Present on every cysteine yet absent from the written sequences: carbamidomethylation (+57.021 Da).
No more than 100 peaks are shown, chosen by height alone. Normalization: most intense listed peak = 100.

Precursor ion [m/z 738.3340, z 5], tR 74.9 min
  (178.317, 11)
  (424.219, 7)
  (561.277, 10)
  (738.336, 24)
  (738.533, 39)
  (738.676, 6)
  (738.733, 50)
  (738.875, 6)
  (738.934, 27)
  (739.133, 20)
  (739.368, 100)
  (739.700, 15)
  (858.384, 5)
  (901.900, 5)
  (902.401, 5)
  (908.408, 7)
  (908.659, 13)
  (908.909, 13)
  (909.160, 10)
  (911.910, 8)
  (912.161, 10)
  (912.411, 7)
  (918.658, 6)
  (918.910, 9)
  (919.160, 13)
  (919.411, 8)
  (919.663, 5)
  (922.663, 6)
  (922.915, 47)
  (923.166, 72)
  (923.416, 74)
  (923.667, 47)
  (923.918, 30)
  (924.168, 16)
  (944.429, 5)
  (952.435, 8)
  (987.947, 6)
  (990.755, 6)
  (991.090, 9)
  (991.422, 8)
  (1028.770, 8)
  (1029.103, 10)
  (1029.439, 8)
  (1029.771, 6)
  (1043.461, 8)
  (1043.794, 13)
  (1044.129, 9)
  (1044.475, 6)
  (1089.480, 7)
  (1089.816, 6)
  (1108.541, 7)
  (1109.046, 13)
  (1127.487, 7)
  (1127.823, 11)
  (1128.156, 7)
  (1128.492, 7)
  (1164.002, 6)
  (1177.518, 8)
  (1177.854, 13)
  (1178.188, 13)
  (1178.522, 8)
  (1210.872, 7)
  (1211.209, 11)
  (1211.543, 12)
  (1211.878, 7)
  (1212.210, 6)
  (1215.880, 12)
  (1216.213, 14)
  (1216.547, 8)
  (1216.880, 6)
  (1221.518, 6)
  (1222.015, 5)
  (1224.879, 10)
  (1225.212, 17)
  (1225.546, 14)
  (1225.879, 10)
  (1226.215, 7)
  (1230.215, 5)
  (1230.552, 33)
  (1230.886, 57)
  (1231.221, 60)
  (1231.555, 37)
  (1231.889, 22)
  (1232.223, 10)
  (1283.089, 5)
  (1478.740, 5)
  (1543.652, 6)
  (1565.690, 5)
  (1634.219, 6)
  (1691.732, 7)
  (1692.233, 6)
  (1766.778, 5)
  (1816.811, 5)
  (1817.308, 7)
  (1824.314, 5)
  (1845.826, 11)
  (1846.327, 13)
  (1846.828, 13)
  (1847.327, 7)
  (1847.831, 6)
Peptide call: YKDHSPCYGYQWLSEEHQDAYHSANLVFSR (confidence 0.99)
Modifications: only the fixed ones
Error: +1.7 ppm
Species: Bos taurus
Observed mass: 3686.634 Da
Order not shown by the fragments: Y1-K2, S5-L13, E15-A24, L26-S29
Ions assigned: 424.219 = c3; 561.277 = c4; 738.336 = p^5; 738.533 = p^5 13C; 738.733 = p^5 13C2; 738.934 = p^5 13C3; 858.384 = c13++; 901.900 = c14++; 902.401 = c14++ 13C; 922.663 = p++++; 990.755 = c24+++; 991.090 = c24+++ 13C; 991.422 = c24+++ 13C2; 1028.770 = c25+++; 1029.103 = c25+++ 13C; 1029.439 = c25+++ 13C2; 1029.771 = c25+++ 13C3; 1043.461 = z26+++; 1043.794 = z26+++ 13C; 1044.129 = z26+++ 13C2; 1127.487 = z28+++; 1127.823 = z28+++ 13C; 1128.156 = z28+++ 13C2; 1128.492 = z28+++ 13C3; 1177.518 = c29+++; 1177.854 = c29+++ 13C; 1178.188 = c29+++ 13C2; 1178.522 = c29+++ 13C3

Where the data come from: Organism of origin: Homo sapiens. Conditions of this sample: method: Orbitrap Fusion Lumos, trypsin digest, EThcD. The proteins had been digested by trypsin. The experiment used EThcD for fragmentation.